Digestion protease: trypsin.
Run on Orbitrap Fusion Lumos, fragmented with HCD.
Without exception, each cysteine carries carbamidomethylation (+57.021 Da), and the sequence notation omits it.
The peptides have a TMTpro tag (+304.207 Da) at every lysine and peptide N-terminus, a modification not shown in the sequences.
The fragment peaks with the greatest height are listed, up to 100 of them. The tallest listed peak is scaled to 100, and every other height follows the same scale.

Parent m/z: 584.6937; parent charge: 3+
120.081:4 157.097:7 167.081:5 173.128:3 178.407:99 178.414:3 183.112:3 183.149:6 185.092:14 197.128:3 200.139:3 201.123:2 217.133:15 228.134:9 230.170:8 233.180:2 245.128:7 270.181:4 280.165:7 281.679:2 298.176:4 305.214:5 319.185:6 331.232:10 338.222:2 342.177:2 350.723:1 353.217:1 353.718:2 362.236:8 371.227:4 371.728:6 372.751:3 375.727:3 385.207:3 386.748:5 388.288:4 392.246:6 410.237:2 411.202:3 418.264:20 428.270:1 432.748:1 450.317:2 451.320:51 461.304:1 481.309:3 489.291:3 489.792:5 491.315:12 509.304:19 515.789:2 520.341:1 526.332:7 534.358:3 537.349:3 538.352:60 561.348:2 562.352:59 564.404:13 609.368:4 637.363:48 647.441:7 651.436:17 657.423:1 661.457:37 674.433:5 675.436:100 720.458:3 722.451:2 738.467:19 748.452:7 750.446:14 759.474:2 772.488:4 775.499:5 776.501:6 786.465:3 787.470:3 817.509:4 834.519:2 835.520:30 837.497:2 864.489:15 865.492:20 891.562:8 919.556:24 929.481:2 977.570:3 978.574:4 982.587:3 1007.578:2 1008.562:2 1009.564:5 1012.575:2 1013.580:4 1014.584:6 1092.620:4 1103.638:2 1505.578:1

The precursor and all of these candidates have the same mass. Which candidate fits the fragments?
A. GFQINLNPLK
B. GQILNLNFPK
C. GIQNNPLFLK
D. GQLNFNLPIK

Chosen: A (GFQINLNPLK). Matched b and y fragment ions: 11 for A, 2 for B, 4 for C and 6 for D.

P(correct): 99%
Annotation:
451.320,y1
564.404,y2
661.457,y3
331.232,y3^2
775.499,y4
362.236,b1
509.304,b2
637.363,b3
750.446,b4
864.489,b5
977.570,b6
481.309,a2
609.368,a3
722.451,a4
342.177,int NLN
120.081,immonium F
305.214,whole tag
978.574,b6 iso1